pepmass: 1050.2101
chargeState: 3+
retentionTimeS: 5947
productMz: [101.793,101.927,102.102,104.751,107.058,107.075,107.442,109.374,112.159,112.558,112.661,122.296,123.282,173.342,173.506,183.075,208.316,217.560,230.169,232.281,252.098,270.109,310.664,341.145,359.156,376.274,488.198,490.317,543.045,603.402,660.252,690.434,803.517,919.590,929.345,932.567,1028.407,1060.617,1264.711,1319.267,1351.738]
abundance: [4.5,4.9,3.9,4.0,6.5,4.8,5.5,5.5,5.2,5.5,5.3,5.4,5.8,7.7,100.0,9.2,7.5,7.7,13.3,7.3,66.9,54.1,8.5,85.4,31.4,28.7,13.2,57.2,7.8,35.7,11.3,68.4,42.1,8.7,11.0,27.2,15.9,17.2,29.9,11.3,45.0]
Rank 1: [+42.0106]-ASSAEGDEGTVVALAGVLQSGFQELSLNK[+229.1629]
Estimated probability: 0.90
Molecular formula: C133[13C]4H223N34[15N]O49
Calculated monoisotopic mass: 3147.6138 Da
Precursor error: -1.7 ppm
Share of listed intensity explained: 67%
Cleavages seen: 12 of 28
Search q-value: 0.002
Source protein: Lysophospholipid acyltransferase 5 (LPCAT3, Q6P1A2)
Protein positions: 2-30
Measured neutral mass: 3147.608 Da
Peak assignments: y1 (376.27) | y2 (490.32) | y3 (603.40) | y4 (690.43) | y5 (803.52) | y6 (932.57) | y7 (1060.62) | y9 (1264.71) | y10 (1351.74) | b4 (359.16) | b5 (488.20) | b7 (660.25) | b2-H2O (183.08) | b3-H2O (270.11) | b4-H2O (341.15) | b10-H2O (929.35) | b11-H2O (1028.41) | tag ion (230.17)

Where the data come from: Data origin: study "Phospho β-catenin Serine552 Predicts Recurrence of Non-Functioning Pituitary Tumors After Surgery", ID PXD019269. Material from Homo sapiens was analysed. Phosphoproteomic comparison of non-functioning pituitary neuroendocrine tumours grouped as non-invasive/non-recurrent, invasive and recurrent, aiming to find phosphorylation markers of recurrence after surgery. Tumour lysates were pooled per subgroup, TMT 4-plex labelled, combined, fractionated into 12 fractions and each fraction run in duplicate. The sample was digested using trypsin. Fragment spectra were generated by HCD and measured on LTQ Orbitrap.